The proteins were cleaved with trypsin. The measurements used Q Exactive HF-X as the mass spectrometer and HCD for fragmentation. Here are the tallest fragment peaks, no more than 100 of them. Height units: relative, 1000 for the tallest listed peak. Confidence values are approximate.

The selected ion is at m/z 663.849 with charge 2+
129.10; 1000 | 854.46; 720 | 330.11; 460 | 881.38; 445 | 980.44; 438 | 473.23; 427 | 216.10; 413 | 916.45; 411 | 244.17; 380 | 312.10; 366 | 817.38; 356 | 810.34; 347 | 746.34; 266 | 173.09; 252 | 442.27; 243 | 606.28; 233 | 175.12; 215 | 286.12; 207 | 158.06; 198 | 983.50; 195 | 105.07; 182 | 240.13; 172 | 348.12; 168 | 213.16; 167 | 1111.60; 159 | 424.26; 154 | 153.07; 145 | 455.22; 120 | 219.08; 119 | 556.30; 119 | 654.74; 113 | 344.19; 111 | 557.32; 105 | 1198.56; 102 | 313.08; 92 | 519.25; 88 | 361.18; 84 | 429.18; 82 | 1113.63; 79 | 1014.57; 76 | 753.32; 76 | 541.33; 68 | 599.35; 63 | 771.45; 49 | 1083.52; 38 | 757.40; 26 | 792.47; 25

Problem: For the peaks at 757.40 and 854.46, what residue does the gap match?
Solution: Difference 97.06, in line with proline (P) (residue mass 97.05).

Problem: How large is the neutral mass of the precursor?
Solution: 1325.683 Da, from (m/z − 1.00728) × 2.

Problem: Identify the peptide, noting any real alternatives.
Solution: SQKEPSEVPTPK
Confidence: 99%

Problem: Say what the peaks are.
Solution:
129.10  y1-H2O
854.46  y8
473.23  b4
216.10  b2
244.17  y2
442.27  y4
983.50  y9
1111.60  y10
424.26  y4-H2O
455.22  b4-H2O
556.30  y10++
344.19  b3
541.33  y5
1083.52  b10
757.40  y7

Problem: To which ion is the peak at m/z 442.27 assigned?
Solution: The ion observed at m/z 442.27 is y4. It represents the last 4 residues (PTPK), charge 1+.